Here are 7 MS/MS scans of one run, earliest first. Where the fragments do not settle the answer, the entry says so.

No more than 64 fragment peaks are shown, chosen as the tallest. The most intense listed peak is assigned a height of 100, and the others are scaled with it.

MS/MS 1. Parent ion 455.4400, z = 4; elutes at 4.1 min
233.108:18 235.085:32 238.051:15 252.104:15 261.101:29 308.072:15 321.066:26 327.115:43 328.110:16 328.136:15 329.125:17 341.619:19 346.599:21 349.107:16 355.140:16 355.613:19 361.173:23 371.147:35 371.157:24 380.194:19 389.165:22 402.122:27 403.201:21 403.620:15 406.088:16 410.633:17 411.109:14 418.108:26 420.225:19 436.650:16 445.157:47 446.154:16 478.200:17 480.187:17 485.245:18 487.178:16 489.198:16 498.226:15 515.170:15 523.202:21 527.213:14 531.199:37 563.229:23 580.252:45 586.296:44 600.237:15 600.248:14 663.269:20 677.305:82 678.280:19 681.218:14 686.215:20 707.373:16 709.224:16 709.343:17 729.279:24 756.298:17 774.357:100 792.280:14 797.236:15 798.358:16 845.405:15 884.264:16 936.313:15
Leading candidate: HNHC[Carbamidomethyl]C[Carbamidomethyl]Q[Ammonia-loss]PKPPC[Carbamidomethyl]C[Carbamidomethyl]IK
Est. probability: 0.70
Next best: other (0.30)
Interpreted peaks:
252.104  b(2)
346.599  b(5)-NH3 2+
355.140  internal PPC[Carbamidomethyl]
361.173  a(3)
371.157  b(3)-H2O
389.165  b(3)
402.122  b(6)-NH3 2+
403.201  y(3)-NH3
410.633  b(6) 2+
420.225  y(3)
515.170  internal PPC[Carbamidomethyl]C[Carbamidomethyl]
523.202  b(8) 2+
531.199  internal PC[Carbamidomethyl]C[Carbamidomethyl]I
563.229  y(4)-NH3
580.252  y(4)
677.305  y(5)
709.224  b(5)
774.357  y(6)

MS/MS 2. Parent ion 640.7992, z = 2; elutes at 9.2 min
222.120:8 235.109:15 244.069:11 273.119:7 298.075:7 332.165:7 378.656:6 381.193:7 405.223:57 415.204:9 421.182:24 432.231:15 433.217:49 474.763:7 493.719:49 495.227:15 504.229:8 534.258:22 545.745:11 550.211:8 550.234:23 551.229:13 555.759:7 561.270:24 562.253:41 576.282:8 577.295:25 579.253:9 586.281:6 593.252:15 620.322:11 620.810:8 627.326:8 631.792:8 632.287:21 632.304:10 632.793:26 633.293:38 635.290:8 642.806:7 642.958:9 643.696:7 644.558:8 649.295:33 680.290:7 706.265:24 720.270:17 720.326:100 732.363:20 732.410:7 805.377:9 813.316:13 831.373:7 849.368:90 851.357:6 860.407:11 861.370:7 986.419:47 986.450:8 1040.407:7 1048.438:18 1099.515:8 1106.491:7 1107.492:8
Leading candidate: no confident match

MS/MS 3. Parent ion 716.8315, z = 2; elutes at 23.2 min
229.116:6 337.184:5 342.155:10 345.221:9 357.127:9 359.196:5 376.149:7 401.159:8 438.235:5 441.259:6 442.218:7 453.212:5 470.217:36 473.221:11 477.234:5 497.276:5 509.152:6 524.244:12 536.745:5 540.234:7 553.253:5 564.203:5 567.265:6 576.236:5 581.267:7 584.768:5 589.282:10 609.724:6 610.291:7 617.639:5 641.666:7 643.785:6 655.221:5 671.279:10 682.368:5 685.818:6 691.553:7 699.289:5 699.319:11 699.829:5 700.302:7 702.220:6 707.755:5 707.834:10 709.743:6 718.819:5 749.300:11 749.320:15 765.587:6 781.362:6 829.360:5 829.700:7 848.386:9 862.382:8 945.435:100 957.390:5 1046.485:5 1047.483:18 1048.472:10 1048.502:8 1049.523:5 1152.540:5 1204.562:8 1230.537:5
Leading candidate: LDGTTPVC[Carbamidomethyl]EDIGR
Est. probability: 0.99
Interpreted peaks:
229.116  b(2)
345.221  y(3)
470.217  b(5)-H2O
473.221  y(8) 2+
589.282  y(5)
707.834  parent-H2O 2+
749.320  y(6)
848.386  y(7)
945.435  y(8)
1046.485  y(9)
1204.562  y(11)

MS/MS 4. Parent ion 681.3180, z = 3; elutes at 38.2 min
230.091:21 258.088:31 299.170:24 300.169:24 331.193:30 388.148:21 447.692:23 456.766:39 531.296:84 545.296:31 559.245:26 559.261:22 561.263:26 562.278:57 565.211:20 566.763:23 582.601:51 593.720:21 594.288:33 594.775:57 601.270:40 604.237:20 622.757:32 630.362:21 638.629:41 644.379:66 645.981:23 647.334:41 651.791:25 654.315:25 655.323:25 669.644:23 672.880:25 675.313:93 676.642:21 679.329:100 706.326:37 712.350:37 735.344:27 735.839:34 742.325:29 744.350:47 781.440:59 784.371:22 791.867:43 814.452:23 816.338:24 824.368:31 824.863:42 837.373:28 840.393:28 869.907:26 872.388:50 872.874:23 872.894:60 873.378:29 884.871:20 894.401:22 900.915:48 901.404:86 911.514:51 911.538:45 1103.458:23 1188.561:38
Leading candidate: QIGPC[Carbamidomethyl]EGISM[Oxidation]GDHLWVAR
Est. probability: 0.90
Interpreted peaks:
299.170  b(3)
531.296  y(4)
562.278  y(10)-CH4SO 2+
594.288  y(10) 2+
638.629  y(17) 3+
644.379  y(5)
647.334  y(12)-CH4SO 2+
675.313  parent-H2O 3+
679.329  y(12) 2+
735.344  y(13)-NH3 2+
735.839  y(13)-NH3 2+ 13C
742.325  b(7)
781.440  y(6)
837.373  b(8)-H2O
840.393  y(15)-CH4SO 2+
872.388  y(15) 2+
872.894  y(15) 2+ 13C
900.915  y(16) 2+

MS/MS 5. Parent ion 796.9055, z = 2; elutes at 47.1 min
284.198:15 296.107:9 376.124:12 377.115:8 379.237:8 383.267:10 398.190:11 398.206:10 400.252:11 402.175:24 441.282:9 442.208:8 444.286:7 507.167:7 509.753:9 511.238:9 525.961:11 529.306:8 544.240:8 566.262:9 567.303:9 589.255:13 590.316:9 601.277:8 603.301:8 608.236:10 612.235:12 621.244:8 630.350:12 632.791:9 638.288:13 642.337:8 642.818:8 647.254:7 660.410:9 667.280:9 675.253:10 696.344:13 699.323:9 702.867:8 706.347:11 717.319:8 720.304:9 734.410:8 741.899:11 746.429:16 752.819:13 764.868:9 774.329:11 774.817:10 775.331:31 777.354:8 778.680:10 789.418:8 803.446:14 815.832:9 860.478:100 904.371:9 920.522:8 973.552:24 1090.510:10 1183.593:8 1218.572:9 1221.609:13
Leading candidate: ALGC[Carbamidomethyl]SMLGGSLNTALK
Est. probability: 0.65
Next best: other (0.35)
Interpreted peaks:
402.175  b(4)
529.306  y(5)-NH3
696.344  y(14)-NH3 2+
746.429  y(7)
860.478  y(9)
973.552  y(10)

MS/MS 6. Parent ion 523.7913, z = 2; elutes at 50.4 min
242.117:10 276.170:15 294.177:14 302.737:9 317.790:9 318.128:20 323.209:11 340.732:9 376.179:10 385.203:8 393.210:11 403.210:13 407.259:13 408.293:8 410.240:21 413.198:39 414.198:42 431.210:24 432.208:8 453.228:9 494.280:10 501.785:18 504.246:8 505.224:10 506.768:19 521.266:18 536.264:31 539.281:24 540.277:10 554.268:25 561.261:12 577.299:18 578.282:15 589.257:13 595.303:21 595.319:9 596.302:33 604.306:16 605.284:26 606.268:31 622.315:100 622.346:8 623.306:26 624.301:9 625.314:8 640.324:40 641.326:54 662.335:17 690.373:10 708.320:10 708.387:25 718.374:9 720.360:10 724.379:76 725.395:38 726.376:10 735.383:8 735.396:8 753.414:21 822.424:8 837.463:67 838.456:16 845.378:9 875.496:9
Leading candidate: no peptide assigned

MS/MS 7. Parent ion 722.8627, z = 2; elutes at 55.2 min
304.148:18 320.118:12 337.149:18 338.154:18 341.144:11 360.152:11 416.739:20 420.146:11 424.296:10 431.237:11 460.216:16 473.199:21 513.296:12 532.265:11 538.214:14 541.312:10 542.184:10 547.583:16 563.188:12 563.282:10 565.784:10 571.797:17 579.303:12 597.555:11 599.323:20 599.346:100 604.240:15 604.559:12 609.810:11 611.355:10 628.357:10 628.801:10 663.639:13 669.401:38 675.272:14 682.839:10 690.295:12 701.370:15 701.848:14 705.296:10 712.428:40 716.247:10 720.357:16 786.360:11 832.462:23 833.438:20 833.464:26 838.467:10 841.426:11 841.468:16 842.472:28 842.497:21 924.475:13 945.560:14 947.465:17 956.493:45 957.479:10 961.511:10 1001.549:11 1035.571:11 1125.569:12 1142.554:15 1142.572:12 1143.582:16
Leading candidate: K[Carbamyl]MWDELPEVVR
Est. probability: 0.90
Interpreted peaks:
563.282  y(9)-NH3 2+
571.797  y(9) 2+
599.346  y(5)
628.801  y(10)-NH3 2+
712.428  y(6)
841.468  y(7)
956.493  y(8)
1142.572  y(9)
1143.582  y(9) 13C

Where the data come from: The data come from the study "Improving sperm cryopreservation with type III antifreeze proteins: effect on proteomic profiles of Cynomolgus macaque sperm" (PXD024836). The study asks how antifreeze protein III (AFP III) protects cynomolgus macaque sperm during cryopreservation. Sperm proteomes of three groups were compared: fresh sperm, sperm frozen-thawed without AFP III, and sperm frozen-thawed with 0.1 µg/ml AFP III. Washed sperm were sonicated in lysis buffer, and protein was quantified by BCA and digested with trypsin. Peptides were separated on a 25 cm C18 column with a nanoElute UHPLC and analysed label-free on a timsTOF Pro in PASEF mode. Recorded for this sample: organism: Macaca fascicularis; material: sperm. The digestion used trypsin. The spectra were recorded on timsTOF Pro.